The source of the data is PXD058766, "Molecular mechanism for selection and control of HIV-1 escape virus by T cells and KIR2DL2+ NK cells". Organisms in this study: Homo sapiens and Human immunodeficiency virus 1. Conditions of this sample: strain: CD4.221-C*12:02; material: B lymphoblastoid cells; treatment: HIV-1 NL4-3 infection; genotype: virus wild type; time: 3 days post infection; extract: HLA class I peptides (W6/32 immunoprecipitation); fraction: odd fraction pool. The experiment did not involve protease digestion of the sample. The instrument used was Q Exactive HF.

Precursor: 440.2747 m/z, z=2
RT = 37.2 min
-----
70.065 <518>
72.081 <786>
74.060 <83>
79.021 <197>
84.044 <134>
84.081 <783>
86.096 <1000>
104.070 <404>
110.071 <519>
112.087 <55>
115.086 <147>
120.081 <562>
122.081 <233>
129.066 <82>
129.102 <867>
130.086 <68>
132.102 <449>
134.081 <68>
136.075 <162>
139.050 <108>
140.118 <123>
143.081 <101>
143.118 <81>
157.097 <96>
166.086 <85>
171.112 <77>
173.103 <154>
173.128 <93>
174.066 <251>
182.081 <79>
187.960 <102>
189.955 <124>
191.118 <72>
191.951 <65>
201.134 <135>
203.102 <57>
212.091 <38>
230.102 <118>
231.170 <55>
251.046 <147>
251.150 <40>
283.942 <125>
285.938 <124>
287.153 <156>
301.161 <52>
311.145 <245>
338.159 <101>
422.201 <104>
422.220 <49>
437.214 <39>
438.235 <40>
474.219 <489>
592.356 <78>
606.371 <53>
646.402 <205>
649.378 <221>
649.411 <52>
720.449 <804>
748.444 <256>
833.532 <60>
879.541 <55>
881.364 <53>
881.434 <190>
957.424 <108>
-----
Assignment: AAKHLAGVL
Posterior probability: 0.90
Calculated monoisotopic mass: 878.5338 Da
Precursor mass error: +1.2 ppm
Share of listed intensity explained: 40%
Cleavages seen: 4 of 8
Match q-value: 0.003
Protein match: Tetratricopeptide repeat protein 7A (TTC7A, Q9ULT0)
Location: 283-291
Taxon: Homo sapiens
Neutral mass: 878.535 Da
Residues whose order the peaks leave open: K3-A6
Fragment matches:
- imm(L/I), 86.096
- a8, 720.449
- imm(V), 72.081
- imm(K-NH3), 84.081
- imm(H), 110.071
- y1, 132.102
- b8, 748.444
- b7, 649.378
- a2, 115.086
- b2, 143.081
- b6, 592.356
- precursor, 879.541
- y2, 231.170